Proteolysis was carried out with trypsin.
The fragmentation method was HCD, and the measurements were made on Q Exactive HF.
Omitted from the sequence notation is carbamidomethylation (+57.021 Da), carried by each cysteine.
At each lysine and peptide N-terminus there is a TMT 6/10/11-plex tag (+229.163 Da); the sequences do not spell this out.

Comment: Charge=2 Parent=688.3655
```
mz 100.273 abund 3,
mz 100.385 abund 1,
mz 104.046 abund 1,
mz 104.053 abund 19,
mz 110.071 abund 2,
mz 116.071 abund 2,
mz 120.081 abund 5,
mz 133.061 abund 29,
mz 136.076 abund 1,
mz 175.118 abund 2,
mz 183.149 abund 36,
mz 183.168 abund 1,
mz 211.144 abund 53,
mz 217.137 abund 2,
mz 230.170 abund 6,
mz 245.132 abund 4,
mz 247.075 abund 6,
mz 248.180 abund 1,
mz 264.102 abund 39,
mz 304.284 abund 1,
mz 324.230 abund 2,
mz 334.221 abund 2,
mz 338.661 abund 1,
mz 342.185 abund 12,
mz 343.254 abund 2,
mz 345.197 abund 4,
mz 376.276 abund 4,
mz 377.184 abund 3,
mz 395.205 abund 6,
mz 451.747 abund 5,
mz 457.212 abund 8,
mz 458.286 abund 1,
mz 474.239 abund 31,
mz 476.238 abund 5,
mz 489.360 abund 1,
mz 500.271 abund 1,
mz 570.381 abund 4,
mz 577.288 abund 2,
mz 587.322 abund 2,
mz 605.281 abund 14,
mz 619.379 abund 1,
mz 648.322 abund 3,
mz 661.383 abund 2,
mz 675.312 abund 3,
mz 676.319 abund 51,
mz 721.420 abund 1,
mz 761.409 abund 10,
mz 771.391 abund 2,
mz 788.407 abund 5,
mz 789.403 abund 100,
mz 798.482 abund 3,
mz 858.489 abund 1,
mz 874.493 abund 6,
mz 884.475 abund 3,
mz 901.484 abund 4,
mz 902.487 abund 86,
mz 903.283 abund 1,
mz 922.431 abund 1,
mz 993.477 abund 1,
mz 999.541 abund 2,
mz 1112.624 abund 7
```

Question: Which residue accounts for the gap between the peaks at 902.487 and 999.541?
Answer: Here the gap is 97.054, a match for proline (P) with its residue mass of 97.053.

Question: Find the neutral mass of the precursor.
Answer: Applying (m/z − 1.00728) × 2 yields 1374.716 Da.

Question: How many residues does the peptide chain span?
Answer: Length: 10 residues.

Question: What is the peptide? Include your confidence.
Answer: DMEALLPLMN - 99%

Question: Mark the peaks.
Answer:
- 133.06: y1
- 264.10: y2
- 377.18: y3
- 474.24: y4
- 587.32: y5
- 345.20: b1
- 476.24: b2
- 605.28: b3
- 676.32: b4
- 789.40: b5
- 902.49: b6
- 999.54: b7
- 1112.62: b8
- 247.08: y2-NH3
- 457.21: y4-NH3
- 771.39: b5-H2O
- 884.48: b6-H2O
- 577.29: a3
- 648.32: a4
- 761.41: a5
- 874.49: a6
- 183.15: int LP-CO
- 211.14: int LP
- 217.14: int LM-CO
- 245.13: int LM
- 324.23: int LLP
- 342.19: int PLM
- 104.05: imm M
- 230.17: intact tag

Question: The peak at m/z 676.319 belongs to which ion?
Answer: m/z 676.319 represents b4, namely the first 4 residues (DMEA), charge 1+.